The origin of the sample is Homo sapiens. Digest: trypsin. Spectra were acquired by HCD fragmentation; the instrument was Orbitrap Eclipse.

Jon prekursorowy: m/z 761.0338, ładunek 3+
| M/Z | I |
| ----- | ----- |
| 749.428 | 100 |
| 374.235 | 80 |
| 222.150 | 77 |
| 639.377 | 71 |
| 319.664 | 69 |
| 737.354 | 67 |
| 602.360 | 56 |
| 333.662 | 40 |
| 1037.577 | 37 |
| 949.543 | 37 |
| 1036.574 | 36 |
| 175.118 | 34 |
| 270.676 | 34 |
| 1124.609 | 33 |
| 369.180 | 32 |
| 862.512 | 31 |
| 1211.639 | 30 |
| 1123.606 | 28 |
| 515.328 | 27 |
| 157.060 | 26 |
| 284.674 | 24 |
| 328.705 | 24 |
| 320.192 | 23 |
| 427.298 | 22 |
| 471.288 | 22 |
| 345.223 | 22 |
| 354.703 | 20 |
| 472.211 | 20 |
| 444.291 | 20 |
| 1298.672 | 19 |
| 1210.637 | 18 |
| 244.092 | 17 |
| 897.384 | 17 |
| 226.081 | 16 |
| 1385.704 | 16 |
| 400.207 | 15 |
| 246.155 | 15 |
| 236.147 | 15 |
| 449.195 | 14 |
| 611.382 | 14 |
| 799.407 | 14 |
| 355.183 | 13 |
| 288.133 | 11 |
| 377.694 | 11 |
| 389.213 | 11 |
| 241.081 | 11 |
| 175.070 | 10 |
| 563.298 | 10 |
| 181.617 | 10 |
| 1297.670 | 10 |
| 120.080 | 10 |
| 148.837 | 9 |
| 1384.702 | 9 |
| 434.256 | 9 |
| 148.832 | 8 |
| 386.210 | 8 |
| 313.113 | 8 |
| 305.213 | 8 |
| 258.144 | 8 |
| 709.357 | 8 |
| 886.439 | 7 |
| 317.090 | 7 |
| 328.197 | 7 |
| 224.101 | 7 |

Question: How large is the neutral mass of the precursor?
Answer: Neutral mass: 2280.080 Da; formula: (m/z − 1.00728) × 3.

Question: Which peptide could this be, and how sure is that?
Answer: (tmtpro)-S(ph)PPAC(cam)SSSSSSLFSAVVAR
ID confidence: confident
Lower-ranked matches: n/a

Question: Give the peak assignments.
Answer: {"120.08": "imm F", "157.06": "int SS-H2O", "175.07": "int SS", "175.12": "y1+", "246.16": "y2+", "258.14": "int SAV", "305.21": "tag ion", "328.20": "y3-NH3+", "345.22": "y3+", "444.29": "y4+", "471.29": "b2-H3PO4+", "472.21": "b1+", "515.33": "y5+", "602.36": "y6+", "639.38": "b4-H3PO4+", "709.36": "a4+", "737.35": "b4+", "749.43": "y7+", "799.41": "b5-H3PO4+", "862.51": "y8+", "886.44": "b6-H3PO4+", "897.38": "b5+", "949.54": "y9+", "1036.57": "y10+", "1037.58": "y10+ iso1", "1123.61": "y11+", "1124.61": "y11+ iso1", "1210.64": "y12+", "1297.67": "y13+", "1384.70": "y14+"}

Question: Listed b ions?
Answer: b1, b4 and b5.

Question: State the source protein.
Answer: ETS domain-containing transcription factor ERF (ERF, P50548), residues 161 to 179.

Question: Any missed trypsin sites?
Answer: None present.

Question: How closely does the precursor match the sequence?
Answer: Since the calculated m/z is 761.0333, the error works out to +0.6 ppm.